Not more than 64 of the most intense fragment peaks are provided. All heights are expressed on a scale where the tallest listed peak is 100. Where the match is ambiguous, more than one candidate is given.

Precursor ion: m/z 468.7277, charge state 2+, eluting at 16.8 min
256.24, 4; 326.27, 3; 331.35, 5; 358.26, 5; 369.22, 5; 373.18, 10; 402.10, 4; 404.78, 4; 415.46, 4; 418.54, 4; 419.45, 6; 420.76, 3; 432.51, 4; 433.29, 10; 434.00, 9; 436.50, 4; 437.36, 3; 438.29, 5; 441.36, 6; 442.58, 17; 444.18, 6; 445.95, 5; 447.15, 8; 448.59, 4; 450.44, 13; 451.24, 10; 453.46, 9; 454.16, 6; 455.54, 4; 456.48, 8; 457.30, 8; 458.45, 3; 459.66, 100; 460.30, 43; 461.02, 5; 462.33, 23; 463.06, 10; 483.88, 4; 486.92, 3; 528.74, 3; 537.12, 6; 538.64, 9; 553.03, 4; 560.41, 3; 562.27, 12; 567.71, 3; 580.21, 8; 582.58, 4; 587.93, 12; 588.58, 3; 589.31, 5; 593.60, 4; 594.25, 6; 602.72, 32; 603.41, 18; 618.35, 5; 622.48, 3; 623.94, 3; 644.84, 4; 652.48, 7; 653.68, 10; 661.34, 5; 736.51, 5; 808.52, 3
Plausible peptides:
1) QFVEM(ox)TR(+10) (confidence 0.40)
Measured neutral mass: 935.441 Da
Fragment annotation: 358.26 [b3-NH3], 433.29 [y3], 459.66 [precursor-H2O++], 562.27 [y4], 661.34 [y5], 808.52 [y6]

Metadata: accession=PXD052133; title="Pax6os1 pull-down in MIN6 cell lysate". The sample comes from Mus musculus. Sample details: strain: MIN6; material: cell lysate; treatment: RNA pull-down; bait: Pax6os1 (heavy) mixed with Slc16a1 3' UTR control (light). Proteolytic enzyme: trypsin. The instrument in this experiment was Orbitrap Fusion; ions were fragmented by CID. Fragments were measured at unit resolution, so match them within 0.5 m/z.